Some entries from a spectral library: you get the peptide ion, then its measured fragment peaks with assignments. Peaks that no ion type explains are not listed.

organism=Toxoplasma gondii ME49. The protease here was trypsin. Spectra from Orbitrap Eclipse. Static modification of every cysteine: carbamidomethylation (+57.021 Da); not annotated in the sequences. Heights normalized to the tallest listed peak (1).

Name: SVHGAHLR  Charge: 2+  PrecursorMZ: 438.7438
110.071 <0.457> "Imm-H", 159.113 <0.245> "a_2+", 175.119 <0.103> "y_1+", 187.108 <0.025> "b_2+",
195.088 <0.054> "int. HG", 237.136 <0.016> "int. VH", 251.149 <0.012> "int. HL", 266.125 <0.043> "int. HGA",
277.164 <0.017> "y_5++", 288.204 <0.030> "y_2+", 306.157 <0.099> "b_3-H2O+", 324.167 <0.082> "b_3+",
337.181 <0.025> "y_6-NH3++", 345.694 <1.000> "y_6++", 379.210 <0.017> "int. GAHL", 381.189 <0.016> "b_4+",
395.228 <0.037> "y_7++", 403.184 <0.015> "int. HGAH", 408.236 <0.020> "y_3-NH3+", 425.263 <0.051> "y_3+",
452.228 <0.014> "b_5+", 496.300 <0.091> "y_4+", 536.295 <0.050> "y_5-NH3+", 553.321 <0.736> "y_5+",
589.282 <0.017> "b_6+", 673.354 <0.023> "y_6-NH3+", 690.379 <0.312> "y_6+"
Assignment confidence: 99%

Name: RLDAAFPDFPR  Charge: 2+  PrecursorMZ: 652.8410
120.080 <0.156> "Imm-F", 175.119 <0.223> "y_1+", 255.145 <0.148> "y_2-NH3+", 272.171 <0.114> "y_2+",
385.221 <0.286> "b_3+", 419.240 <0.780> "y_3+", 631.316 <0.077> "y_5+", 644.326 <0.390> "precursor-NH3++",
674.360 <0.139> "b_6+", 886.443 <1.000> "b_8+", 920.462 <0.285> "y_8+", 1033.509 <0.134> "b_9+",
1035.494 <0.117> "y_9+", 1148.569 <0.124> "y_10+"
Assignment confidence: 99%

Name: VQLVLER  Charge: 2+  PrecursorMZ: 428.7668
84.044 <0.035> "Imm-E-H2O", 86.096 <1.000> "Imm-L/I", 101.071 <0.054> "Imm-Q", 102.055 <0.021> "Imm-E",
112.087 <0.030> "Imm-R-NH3", 158.093 <0.017> "y_1-NH3+", 175.119 <0.260> "y_1+", 200.141 <0.030> "a_2+",
211.108 <0.099> "b_2-NH3+", 228.135 <0.209> "b_2+", 287.136 <0.029> "y_2-NH3+", 304.162 <0.020> "y_2+",
341.219 <0.026> "b_3+", 370.227 <0.101> "y_6-H2O++", 400.220 <0.040> "y_3-NH3+", 417.247 <0.084> "y_3+",
516.315 <0.220> "y_4+", 629.398 <0.598> "y_5+", 740.426 <0.160> "y_6-NH3+", 757.455 <0.109> "y_6+"
Assignment confidence: 95%

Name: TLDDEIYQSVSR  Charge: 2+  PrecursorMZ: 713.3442
101.071 <0.043> "Imm-Q", 136.076 <0.029> "Imm-Y", 175.119 <0.036> "y_1+", 187.144 <0.916> "a_2+",
197.128 <0.026> "b_2-H2O+", 215.139 <0.246> "b_2+", 231.062 <0.028> "int. DD", 245.077 <0.034> "int. DE",
245.125 <0.011> "y_2-NH3+", 262.152 <0.040> "y_2+", 292.129 <0.016> "int. YQ", 312.154 <0.012> "b_3-H2O+",
330.168 <0.053> "b_3+", 344.146 <0.023> "int. LDD", 358.161 <0.021> "int. DEI", 360.104 <0.084> "int. DDE",
361.219 <0.016> "y_3+", 427.184 <0.050> "b_4-H2O+", 431.229 <0.014> "y_4-NH3+", 445.194 <0.043> "b_4+",
448.253 <0.124> "y_4+", 473.188 <0.049> "int. LDDE", 556.227 <0.067> "b_5-H2O+", 559.286 <0.027> "y_5-NH3+",
574.240 <0.062> "b_5+", 576.312 <0.190> "y_5+", 669.308 <0.020> "b_6-H2O+", 704.342 <0.031> "precursor-H2O++",
721.364 <0.017> "y_6-H2O+", 722.349 <0.029> "y_6-NH3+", 739.375 <0.662> "y_6+", 852.459 <0.314> "y_7+",
963.495 <0.038> "y_8-H2O+", 981.500 <0.190> "y_8+", 1096.527 <0.281> "y_9+", 1193.544 <0.059> "y_10-H2O+",
1194.527 <0.030> "y_10-NH3+", 1211.554 <1.000> "y_10+"
Assignment confidence: 99%

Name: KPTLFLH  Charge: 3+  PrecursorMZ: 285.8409
74.060 <0.056> "Imm-T", 84.081 <0.256> "Imm-K-NH3", 86.096 <0.504> "Imm-L/I", 110.071 <0.566> "Imm-H",
120.081 <0.548> "Imm-F", 155.100 <0.015> "b_3-H2O++", 156.076 <1.000> "y_1+", 171.113 <0.023> "int. PT-CO",
181.097 <0.035> "int. PT-H2O", 199.108 <0.039> "int. PT", 208.144 <0.019> "b_2-H2O+", 209.128 <0.376> "b_2-NH3+",
226.155 <0.455> "b_2+", 233.165 <0.056> "int. LF-CO", 251.150 <0.076> "y_2-H2O+", 261.160 <0.013> "int. LF",
269.161 <0.151> "y_2+", 294.180 <0.013> "b_5++", 309.192 <0.041> "b_3-H2O+", 310.176 <0.053> "b_3-NH3+",
327.202 <0.060> "b_3+", 416.228 <0.030> "y_3+", 440.285 <0.010> "b_4+"
Assignment confidence: 98%